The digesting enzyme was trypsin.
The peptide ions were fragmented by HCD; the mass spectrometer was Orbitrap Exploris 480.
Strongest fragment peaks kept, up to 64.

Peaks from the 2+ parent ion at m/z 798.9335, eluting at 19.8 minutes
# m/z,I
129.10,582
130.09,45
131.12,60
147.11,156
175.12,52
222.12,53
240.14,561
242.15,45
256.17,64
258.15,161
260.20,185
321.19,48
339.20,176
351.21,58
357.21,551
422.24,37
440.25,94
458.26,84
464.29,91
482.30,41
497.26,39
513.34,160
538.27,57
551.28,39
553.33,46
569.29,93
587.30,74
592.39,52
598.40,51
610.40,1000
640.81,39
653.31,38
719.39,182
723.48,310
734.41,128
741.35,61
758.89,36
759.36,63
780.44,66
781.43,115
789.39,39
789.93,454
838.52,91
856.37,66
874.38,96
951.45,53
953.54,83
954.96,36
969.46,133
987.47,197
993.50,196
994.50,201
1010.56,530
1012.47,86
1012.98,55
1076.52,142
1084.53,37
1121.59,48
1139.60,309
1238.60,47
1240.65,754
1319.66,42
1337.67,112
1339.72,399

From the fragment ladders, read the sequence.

The 2+ precursor ion, m/z 798.9335, has neutral mass 1595.852 Da.

Take water plus a proton (19.018) as the start and read the y series from the C-terminus:
y1 147.11: +128.09 = K
y2 260.20: +113.09 = L/I
y? 513.34: +253.14 = a gap consistent with P + R
y? 610.40: +97.06 = P
y? 723.48: +113.08 = L/I
y? 953.54: +230.06 = a mass that would fit D + D
y? 1010.56: +57.02 = G
y? 1139.60: +129.04 = E
y? 1240.65: +101.05 = T
y? 1339.72: +99.07 = V
Last y ion to MH+: 257.14 = a gap consistent with E + K, or R + T

Reading the b ions from the N-terminus, with a proton (1.007) as the start:
b2 258.15: +257.14 = a gap consistent with E + K, or R + T
b3 357.21: +99.06 = V
b4 458.26: +101.05 = T
b5 587.30: +129.04 = E
b7 759.36: +172.06 = a gap consistent with D + G
b8 874.38: +115.02 = D
b9 987.47: +113.09 = L/I
b10 1084.53: +97.06 = P
b12 1238.60: +154.07 = a gap consistent with G + P
b13 1337.67: +99.07 = V
Last b -> MH+ - H2O (whole peptide): 241.18 = a gap consistent with K + L/I

From b 759.36, y 953.54 and the neutral mass: 115.03 = D

Putting the steps together: (257.14 Da)VTEGDDLP(154.07 Da)VLK. This is not a full sequence. L = Leu or Ile.

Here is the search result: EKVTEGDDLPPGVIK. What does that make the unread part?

EK accounts for the 257.14 gap (calc. 257.138).
PG accounts for the 154.07 gap (calc. 154.074).
Total: 1595.841 Da calculated, 1595.852 Da from the precursor.

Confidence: high
Peak identities:
m/z 147.11: y1
m/z 260.20: y2
m/z 513.34: y5
m/z 610.40: y6
m/z 723.48: y7
m/z 953.54: y9
m/z 1010.56: y10
m/z 1139.60: y11
m/z 1240.65: y12
m/z 1339.72: y13
m/z 734.41: y14²⁺
m/z 258.15: b2
m/z 357.21: b3
m/z 458.26: b4
m/z 587.30: b5
m/z 759.36: b7
m/z 874.38: b8
m/z 987.47: b9
m/z 1084.53: b10
m/z 1238.60: b12
m/z 1337.67: b13
m/z 129.10: y1-H2O
m/z 130.09: y1-NH3
m/z 1121.59: y11-H2O
m/z 240.14: b2-H2O
m/z 339.20: b3-H2O
m/z 440.25: b4-H2O
m/z 569.29: b5-H2O
m/z 741.35: b7-H2O
m/z 856.37: b8-H2O
m/z 969.46: b9-H2O
m/z 1319.66: b13-H2O
m/z 789.93: parent-H2O²⁺
m/z 464.29: internal PPGVI